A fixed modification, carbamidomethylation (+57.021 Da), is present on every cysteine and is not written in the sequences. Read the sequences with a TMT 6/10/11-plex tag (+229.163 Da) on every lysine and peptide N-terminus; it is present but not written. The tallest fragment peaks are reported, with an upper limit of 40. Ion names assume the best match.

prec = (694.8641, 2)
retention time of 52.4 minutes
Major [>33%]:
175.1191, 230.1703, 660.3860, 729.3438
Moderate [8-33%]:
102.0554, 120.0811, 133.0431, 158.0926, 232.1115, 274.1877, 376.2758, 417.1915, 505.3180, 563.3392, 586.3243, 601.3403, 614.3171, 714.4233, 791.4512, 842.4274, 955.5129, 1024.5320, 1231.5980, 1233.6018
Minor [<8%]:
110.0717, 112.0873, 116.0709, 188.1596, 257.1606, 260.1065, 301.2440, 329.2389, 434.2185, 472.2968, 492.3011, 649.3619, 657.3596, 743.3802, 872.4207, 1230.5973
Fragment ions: 175.1191 (y1) | 274.1877 (y2) | 434.2185 (y3) | 660.3860 (y5) | 329.2389 (b1) | 614.3171 (b4) | 729.3438 (b5) | 842.4274 (b6) | 955.5129 (b7) | 158.0926 (y1-NH3) | 257.1606 (y2-NH3) | 417.1915 (y3-NH3) | 301.2440 (a1) | 586.3243 (a4) | 232.1115 (int CV-CO) | 260.1065 (int CV) | 112.0873 (Imm-R-NH3) | 133.0431 (Imm-C(cam)) | 230.1703 (cleaved tag)
First choice: VD(-h2o)GMDILCVR
Match probability: 0.80
Runners-up: something else (0.20)
Precursor neutral mass: 1387.714 Da

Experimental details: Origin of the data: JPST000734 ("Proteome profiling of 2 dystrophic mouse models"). The biological source of the sample is Mus musculus. The sample: strain: C57BL/6 background; material: tibialis anterior muscle; health: mixed: healthy and Duchenne muscular dystrophy models; time: 80 weeks of age; multiplexed genotypes: wild type, mdx, mdx52 (3 mice each); fraction: IEF fraction 22. Peptides were generated by digestion with trypsin. The peptide ions were fragmented by HCD; the mass spectrometer was Q Exactive.